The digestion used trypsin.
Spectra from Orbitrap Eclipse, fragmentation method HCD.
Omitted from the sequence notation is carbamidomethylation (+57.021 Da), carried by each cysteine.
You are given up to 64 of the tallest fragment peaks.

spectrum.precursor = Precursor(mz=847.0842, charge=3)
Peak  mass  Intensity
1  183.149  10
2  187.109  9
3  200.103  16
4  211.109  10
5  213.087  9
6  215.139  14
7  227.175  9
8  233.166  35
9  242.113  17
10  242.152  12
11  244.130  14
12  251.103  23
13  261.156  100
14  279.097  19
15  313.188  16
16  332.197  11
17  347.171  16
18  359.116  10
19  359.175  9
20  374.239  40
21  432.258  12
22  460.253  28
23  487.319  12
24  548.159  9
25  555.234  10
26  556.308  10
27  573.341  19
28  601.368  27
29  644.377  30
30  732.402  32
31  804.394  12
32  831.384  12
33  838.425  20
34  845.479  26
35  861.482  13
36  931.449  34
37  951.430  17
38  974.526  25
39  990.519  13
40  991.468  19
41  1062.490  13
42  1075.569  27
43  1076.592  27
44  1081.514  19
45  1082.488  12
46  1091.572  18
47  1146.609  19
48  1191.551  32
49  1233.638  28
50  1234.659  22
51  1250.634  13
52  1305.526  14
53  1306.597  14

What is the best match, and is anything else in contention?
{"LFAQLAGDDM[Oxidation]EVSATELMNILNK": "99%"}

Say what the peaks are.
200.103 is internal-AQ | 227.175 is internal-IL | 233.166 is a2 | 244.130 is y2-NH3 | 261.156 is b2 | 332.197 is b3 | 347.171 is internal-FAQ | 359.116 is internal-AGDD | 359.175 is internal-LMN | 374.239 is y3 | 432.258 is a4 | 460.253 is b4 | 487.319 is y4 | 556.308 is b5-NH3 | 573.341 is b5 | 601.368 is y5 | 644.377 is b6 | 732.402 is y6 | 845.479 is y7 | 931.449 is b9 | 974.526 is y8 | 1075.569 is y9 | 1146.609 is y10 | 1233.638 is y11 | 1306.597 is b12

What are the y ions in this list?
y3, y4, y5, y6, y7, y8, y9, y10 and y11.